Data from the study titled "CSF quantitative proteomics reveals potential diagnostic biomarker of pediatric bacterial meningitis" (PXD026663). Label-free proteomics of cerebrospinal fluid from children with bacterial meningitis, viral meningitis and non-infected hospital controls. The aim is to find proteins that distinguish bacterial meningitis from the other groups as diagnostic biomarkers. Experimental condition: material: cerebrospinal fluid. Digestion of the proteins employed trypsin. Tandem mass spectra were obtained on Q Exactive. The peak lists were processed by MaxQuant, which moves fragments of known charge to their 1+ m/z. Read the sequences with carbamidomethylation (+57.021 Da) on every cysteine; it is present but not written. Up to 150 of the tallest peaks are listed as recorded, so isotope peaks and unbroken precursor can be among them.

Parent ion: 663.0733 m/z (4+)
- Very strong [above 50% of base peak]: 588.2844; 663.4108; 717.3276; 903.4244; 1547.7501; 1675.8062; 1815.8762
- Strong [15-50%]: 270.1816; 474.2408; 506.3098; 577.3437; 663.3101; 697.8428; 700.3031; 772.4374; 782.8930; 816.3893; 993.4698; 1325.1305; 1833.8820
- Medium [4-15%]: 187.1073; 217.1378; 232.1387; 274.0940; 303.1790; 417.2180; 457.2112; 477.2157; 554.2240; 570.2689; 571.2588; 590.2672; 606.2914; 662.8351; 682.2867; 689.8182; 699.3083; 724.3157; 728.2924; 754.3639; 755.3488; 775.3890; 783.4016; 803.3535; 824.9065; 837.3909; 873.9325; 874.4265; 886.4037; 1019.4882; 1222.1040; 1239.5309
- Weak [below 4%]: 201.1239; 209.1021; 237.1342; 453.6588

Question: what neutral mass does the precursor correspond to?
2648.264 Da, obtained as 4 × (m/z − 1.00728).

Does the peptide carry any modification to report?
No, nothing to report.

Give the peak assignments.
232.1387 -> y2; 303.1790 -> y3; 417.2180 -> y4; 474.2408 -> y5; 588.2844 -> y6; 717.3276 -> y7; 816.3893 -> y8; 903.4244 -> y9; 270.1816 -> b3; 506.3098 -> b5; 577.3437 -> b6; 993.4698 -> b10; 1547.7501 -> b16; 1675.8062 -> b17; 873.9325 -> b18^2; 1833.8820 -> b19; 457.2112 -> y5-17; 571.2588 -> y6-17; 699.3083 -> y7-18; 700.3031 -> y7-17; 886.4037 -> y9-17; 1815.8762 -> b19-18; 1325.1305 -> p^2; 187.1073 -> SV internal; 209.1021 -> HA internal; 237.1342 -> VH internal; 874.4265 -> b18^2 iso1

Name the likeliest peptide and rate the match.
AVVVHAGEDDLGRGGNQASVENGNAGR
Match probability: 99%

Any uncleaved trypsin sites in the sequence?
Missed cleavages: 1; C-terminal to R13.

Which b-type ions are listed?
b3, b5, b6, b10, b16, b17, b18 and b19.